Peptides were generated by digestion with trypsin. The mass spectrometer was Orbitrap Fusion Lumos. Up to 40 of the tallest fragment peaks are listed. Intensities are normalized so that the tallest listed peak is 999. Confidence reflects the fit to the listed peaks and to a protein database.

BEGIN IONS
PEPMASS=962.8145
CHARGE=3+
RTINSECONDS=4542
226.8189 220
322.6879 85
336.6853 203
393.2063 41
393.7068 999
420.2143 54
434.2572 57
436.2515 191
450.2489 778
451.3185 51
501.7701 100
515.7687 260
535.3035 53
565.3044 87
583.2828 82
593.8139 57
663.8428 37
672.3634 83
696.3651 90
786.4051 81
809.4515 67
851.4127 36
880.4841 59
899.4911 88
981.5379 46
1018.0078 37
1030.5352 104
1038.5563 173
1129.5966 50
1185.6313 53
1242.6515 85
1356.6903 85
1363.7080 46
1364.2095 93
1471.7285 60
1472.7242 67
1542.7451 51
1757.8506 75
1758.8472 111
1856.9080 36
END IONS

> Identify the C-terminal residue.
Arginine (R)

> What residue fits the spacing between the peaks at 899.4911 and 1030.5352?
For a gap of 131.0441, the match is methionine (M), with residue mass 131.0405.

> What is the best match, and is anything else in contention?
(+304.21)-ETHNLMVGGTADNGFGTALLYSGTR - high, 99%

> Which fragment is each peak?
420.2143 y4 | 583.2828 y5 | 696.3651 y6 | 809.4515 y7 | 880.4841 y8 | 981.5379 y9 | 1038.5563 y10 | 1185.6313 y11 | 1242.6515 y12 | 1356.6903 y13 | 1471.7285 y14 | 1542.7451 y15 | 1757.8506 y18 | 1856.9080 y19 | 434.2572 b1 | 535.3035 b2 | 672.3634 b3 | 336.6853 b3++ | 786.4051 b4 | 393.7068 b4++ | 899.4911 b5 | 450.2489 b5++ | 1030.5352 b6 | 515.7687 b6++ | 1129.5966 b7 | 565.3044 b7++ | 593.8139 b8++ | 851.4127 b14++ | 663.8428 b10-H2O++ | 1472.7242 y14 isotope | 1758.8472 y18 isotope

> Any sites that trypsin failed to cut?
Zero missed sites.

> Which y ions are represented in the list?
y4, y5, y6, y7, y8, y9, y10, y11, y12, y13, y14, y15, y18 and y19.

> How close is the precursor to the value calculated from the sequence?
Theoretical m/z = 962.8174, thus error = -3.0 ppm.